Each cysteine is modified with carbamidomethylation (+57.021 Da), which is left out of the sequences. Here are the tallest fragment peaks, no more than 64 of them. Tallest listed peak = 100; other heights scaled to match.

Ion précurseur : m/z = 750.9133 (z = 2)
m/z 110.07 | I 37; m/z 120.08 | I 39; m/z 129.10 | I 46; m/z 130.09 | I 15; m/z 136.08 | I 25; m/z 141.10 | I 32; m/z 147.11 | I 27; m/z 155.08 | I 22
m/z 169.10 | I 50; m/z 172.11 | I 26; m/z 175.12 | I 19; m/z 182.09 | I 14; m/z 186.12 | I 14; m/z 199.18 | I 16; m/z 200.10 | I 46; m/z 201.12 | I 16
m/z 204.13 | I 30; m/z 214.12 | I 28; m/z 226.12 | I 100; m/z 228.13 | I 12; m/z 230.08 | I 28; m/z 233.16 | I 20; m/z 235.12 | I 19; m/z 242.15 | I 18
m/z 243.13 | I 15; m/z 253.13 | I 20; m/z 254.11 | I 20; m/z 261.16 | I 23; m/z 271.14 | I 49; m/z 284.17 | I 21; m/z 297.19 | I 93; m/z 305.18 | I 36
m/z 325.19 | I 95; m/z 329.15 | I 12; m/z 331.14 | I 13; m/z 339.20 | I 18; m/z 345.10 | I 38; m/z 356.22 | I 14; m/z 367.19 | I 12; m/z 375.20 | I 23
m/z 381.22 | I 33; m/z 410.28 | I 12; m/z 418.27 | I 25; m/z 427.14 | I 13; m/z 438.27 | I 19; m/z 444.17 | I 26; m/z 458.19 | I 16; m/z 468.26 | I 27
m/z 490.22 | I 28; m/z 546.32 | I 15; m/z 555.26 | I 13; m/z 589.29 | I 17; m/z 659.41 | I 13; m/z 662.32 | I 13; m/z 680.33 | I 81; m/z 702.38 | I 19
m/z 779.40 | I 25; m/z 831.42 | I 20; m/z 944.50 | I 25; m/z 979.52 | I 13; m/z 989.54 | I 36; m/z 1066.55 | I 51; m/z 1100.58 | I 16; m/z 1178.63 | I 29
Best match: QAALQGCLLQLTGK, probability 99%
Chemical formula: C64H113N19O20S; Error: -0.6 ppm; Explained intensity: 28%; Bonds covered: 9 of 13; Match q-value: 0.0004; Neutral mass: 1499.812 Da
Peak annotations:
m/z 110.07 | I 37 | assignment ?; m/z 120.08 | I 39 | assignment ?; m/z 129.10 | I 46 | assignment y1-H2O+; m/z 130.09 | I 15 | assignment y1-NH3+; m/z 136.08 | I 25 | assignment ?; m/z 141.10 | I 32 | assignment ?; m/z 147.11 | I 27 | assignment y1+; m/z 155.08 | I 22 | assignment ?
m/z 169.10 | I 50 | assignment ?; m/z 172.11 | I 26 | assignment a2+; m/z 175.12 | I 19 | assignment ?; m/z 182.09 | I 14 | assignment b2-H2O+; m/z 186.12 | I 14 | assignment y2-H2O+; m/z 199.18 | I 16 | assignment ?; m/z 200.10 | I 46 | assignment b2+; m/z 201.12 | I 16 | assignment ?
m/z 204.13 | I 30 | assignment y2+; m/z 214.12 | I 28 | assignment ?; m/z 226.12 | I 100 | assignment ?; m/z 228.13 | I 12 | assignment ?; m/z 230.08 | I 28 | assignment ?; m/z 233.16 | I 20 | assignment ?; m/z 235.12 | I 19 | assignment ?; m/z 242.15 | I 18 | assignment ?
m/z 243.13 | I 15 | assignment ?; m/z 253.13 | I 20 | assignment b3-H2O+; m/z 254.11 | I 20 | assignment b3-NH3+; m/z 261.16 | I 23 | assignment ?; m/z 271.14 | I 49 | assignment b3+; m/z 284.17 | I 21 | assignment ?; m/z 297.19 | I 93 | assignment ?; m/z 305.18 | I 36 | assignment y3+
m/z 325.19 | I 95 | assignment ?; m/z 329.15 | I 12 | assignment ?; m/z 331.14 | I 13 | assignment internal-GCL; m/z 339.20 | I 18 | assignment ?; m/z 345.10 | I 38 | assignment ?; m/z 356.22 | I 14 | assignment ?; m/z 367.19 | I 12 | assignment b4-NH3+; m/z 375.20 | I 23 | assignment ?
m/z 381.22 | I 33 | assignment ?; m/z 410.28 | I 12 | assignment ?; m/z 418.27 | I 25 | assignment y4+; m/z 427.14 | I 13 | assignment ?; m/z 438.27 | I 19 | assignment ?; m/z 444.17 | I 26 | assignment ?; m/z 458.19 | I 16 | assignment ?; m/z 468.26 | I 27 | assignment ?
m/z 490.22 | I 28 | assignment ?; m/z 546.32 | I 15 | assignment y5+; m/z 555.26 | I 13 | assignment ?; m/z 589.29 | I 17 | assignment ?; m/z 659.41 | I 13 | assignment y6+; m/z 662.32 | I 13 | assignment ?; m/z 680.33 | I 81 | assignment ?; m/z 702.38 | I 19 | assignment ?
m/z 779.40 | I 25 | assignment ?; m/z 831.42 | I 20 | assignment ?; m/z 944.50 | I 25 | assignment ?; m/z 979.52 | I 13 | assignment ?; m/z 989.54 | I 36 | assignment y9+; m/z 1066.55 | I 51 | assignment ?; m/z 1100.58 | I 16 | assignment y10-NH3+; m/z 1178.63 | I 29 | assignment b11-H2O+

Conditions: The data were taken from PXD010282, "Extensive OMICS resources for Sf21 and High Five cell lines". The study covers Spodoptera frugiperda and Trichoplusia ni. Proteogenomic resource study building genome assemblies and gene predictions for the insect cell lines Sf21 (Spodoptera frugiperda) and High Five (Trichoplusia ni). Deep proteomes of each cell line were acquired to validate predicted genes; there is no experimental treatment. Sample conditions: strain: Sf21; material: cells; extract: tryptic peptides, high pH reversed-phase prefractionated; method: MaxQuant Andromeda peak list, HCD FTMS. Proteins were proteolysed with trypsin. The peak lists were processed by MaxQuant, which moves fragments of known charge to their 1+ m/z.